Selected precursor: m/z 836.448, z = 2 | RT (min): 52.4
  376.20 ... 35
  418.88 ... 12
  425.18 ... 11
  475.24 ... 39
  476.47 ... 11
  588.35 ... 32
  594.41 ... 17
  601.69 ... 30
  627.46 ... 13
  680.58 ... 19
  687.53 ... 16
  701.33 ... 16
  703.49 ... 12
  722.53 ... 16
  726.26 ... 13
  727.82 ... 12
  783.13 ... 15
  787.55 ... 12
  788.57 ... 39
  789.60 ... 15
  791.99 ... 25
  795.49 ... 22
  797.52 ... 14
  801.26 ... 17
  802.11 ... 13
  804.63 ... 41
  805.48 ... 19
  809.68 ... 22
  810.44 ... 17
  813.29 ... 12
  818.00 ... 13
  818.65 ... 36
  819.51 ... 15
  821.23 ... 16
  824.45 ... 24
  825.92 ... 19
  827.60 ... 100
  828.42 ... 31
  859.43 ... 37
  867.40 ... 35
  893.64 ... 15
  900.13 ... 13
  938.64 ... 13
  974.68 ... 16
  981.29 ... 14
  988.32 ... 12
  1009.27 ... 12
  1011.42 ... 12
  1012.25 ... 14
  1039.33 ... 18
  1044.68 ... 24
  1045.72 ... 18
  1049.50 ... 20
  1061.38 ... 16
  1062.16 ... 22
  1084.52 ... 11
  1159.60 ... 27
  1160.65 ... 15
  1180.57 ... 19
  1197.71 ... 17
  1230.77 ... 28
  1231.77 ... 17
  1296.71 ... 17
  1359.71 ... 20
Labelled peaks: y4 at 376.20, b4-NH3 at 425.18, y5 at 475.24, y6 at 588.35, y14^2 at 680.58, y7 at 701.33, y8 at 788.57, y8 13C at 789.60, b8 at 813.29, p-H2O^2 at 827.60, y9 at 859.43, b9-NH3 at 867.40, y11 at 1044.68, y11 13C at 1045.72, b11 at 1084.52, y12 at 1159.60, y12 13C at 1160.65, b12-NH3 at 1180.57, b12 at 1197.71, y13 at 1230.77, y13 13C at 1231.77, b13 at 1296.71, y14 at 1359.71
Plausible peptides:
* QAIEADGQASLLVSGGR (0.99)
Molecular formula: C69H118N22O26
Theoretical neutral mass: 1670.8588 Da
Intensity explained: 46%
Backbone bonds with an ion: 10 of 16
Neutral mass: 1670.881 Da
Residues whose order the peaks leave open: Q1-I3, G7-Q8, S14-R17

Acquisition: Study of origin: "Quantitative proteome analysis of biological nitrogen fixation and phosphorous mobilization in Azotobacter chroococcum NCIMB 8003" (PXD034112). The digesting enzyme was trypsin. The peptide ions were fragmented by CID; the mass spectrometer was Orbitrap Fusion. Fragment masses are of low resolution, good to about 0.5 m/z.